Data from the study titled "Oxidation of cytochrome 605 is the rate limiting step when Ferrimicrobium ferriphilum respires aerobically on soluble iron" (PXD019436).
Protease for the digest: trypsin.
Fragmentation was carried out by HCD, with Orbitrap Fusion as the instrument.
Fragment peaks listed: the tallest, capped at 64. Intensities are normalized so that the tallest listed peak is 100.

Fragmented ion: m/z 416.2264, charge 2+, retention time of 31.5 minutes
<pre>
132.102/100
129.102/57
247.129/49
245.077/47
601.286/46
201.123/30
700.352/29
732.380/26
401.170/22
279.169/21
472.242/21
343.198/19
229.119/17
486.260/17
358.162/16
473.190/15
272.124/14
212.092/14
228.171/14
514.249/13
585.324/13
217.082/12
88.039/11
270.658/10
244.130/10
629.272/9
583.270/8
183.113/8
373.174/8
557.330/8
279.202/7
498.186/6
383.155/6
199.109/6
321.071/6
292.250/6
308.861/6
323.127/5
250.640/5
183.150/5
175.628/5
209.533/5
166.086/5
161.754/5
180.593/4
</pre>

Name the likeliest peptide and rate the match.
VKDELDL
Probability correct: 98%
Could also be: -

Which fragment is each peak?
imm(D) (88.039), y1 (132.102), b2 (228.171), y2-H2O (229.119), y2 (247.129), b3 (343.198), DEL internal (358.162), KDE internal (373.174), b4 (472.242), DELD internal (473.190), KDEL internal (486.260), a5 (557.330), b5 (585.324), b6 (700.352), y6 (732.380)